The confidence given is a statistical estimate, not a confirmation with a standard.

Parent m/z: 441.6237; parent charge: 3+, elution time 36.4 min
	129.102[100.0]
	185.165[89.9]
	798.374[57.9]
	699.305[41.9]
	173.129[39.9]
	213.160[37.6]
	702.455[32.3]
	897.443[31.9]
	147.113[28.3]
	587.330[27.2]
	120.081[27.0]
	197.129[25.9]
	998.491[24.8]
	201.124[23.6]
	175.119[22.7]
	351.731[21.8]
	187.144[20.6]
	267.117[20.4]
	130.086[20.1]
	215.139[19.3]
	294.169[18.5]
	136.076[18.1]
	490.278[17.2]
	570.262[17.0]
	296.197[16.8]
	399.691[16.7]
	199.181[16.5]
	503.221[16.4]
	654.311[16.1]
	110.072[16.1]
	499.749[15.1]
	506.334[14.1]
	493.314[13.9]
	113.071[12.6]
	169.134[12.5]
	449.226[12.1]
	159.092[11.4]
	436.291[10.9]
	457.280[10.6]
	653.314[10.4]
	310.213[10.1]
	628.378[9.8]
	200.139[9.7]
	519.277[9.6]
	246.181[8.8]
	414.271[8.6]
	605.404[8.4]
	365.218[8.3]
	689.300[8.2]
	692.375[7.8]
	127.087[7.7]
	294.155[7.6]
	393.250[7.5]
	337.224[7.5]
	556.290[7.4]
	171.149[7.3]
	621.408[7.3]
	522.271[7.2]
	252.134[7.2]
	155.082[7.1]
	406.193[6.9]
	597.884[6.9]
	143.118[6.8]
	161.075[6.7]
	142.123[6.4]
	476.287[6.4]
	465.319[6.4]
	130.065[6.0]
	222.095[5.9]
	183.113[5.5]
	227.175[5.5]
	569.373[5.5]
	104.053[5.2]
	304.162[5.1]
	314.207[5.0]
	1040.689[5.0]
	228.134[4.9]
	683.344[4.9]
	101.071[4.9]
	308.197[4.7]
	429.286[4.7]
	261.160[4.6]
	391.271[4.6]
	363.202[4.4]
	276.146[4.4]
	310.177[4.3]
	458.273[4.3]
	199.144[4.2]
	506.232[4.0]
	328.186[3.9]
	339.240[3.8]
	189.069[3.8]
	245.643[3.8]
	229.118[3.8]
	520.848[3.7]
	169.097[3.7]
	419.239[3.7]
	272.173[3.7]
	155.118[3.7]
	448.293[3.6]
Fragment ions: 129.102 = y1-H2O, 702.455 = y6, 147.113 = y1, 120.081 = Imm-F, 197.129 = y3++, 351.731 = y6++, 130.086 = y1-NH3, 506.334 = y4, 493.314 = b5, 246.181 = y2, 605.404 = y5, 393.250 = y3, 621.408 = b6, 597.884 = y11++, 476.287 = b5-NH3, 465.319 = a5, 569.373 = y10++, 1040.689 = y9, 363.202 = b4-NH3, 520.848 = y9++, 169.097 = b2-NH3
Best match: KGPPLKPVLFVK (prob. 99%)
Modified residues: none | Calculated mass: 1321.8486 Da | Share of listed intensity explained: 26% | Bonds covered: 10 of 11 | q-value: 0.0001 | Measured neutral mass: 1321.849 Da | Order taken from the database: P4-L5
Further peaks fit a co-eluting peptide: IVITVVEEHER, charge 3, m/z 441.91; its peaks: 175.119 = y1, 213.160 = b2, 304.162 = y2, 570.262 = y4, 699.305 = y5, 798.374 = y6, 897.443 = y7, 998.491 = y8

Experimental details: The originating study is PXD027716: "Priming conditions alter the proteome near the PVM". The sample was sourced from Mus musculus. Sample details: strain: T. gondii ME49 expressing GFP and luciferase; material: bone marrow-derived dendritic cells; treatment: Toxoplasma gondii infection; time: 2 h post-infection. enzyme=trypsin. These are HCD spectra acquired on Q Exactive HF.